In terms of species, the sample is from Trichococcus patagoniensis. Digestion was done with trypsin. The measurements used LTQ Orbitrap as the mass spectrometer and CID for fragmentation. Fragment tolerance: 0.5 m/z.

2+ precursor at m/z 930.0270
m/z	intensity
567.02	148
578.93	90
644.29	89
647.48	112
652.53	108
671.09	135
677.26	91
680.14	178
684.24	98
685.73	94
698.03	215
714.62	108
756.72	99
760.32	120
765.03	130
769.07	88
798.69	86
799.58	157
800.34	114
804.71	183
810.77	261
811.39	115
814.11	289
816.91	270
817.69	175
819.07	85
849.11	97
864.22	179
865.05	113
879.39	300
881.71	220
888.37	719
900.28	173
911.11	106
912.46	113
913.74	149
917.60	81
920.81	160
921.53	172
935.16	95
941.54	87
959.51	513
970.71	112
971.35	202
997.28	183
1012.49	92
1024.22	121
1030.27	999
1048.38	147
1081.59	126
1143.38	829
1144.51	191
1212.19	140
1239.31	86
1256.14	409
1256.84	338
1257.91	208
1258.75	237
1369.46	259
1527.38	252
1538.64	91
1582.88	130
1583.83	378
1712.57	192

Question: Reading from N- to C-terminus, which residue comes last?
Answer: That is lysine (K).

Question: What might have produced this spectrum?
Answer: TMVGTLLLAAAGLKNEEK (confident, 99%)

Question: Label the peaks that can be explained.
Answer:
760.32,y6
888.37,y8 +AG
959.51,y9 +A
1030.27,y10 +A
1143.38,y11 +L
1256.84,y12 +L
1369.46,y13 +L
879.39,y17 2+
900.28,b9
971.35,b10 +A
1583.83,b16
1712.57,b17 +E
811.39,b8-H2O
920.81,precursor-H2O 2+
1144.51,y11 M+1
1257.91,y12 M+1

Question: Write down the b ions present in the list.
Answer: b9, b10, b16 and b17.

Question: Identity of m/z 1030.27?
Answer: m/z: 1030.27 | Ion: y10 | Description: the last 10 residues (AAAGLKNEEK), charge 1+

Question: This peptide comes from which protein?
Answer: 33 kDa chaperonin (hslO, A0A2T5IPB4), residues 46 to 63.

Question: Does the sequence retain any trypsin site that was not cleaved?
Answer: The chain stayed uncut after K14, which makes 1.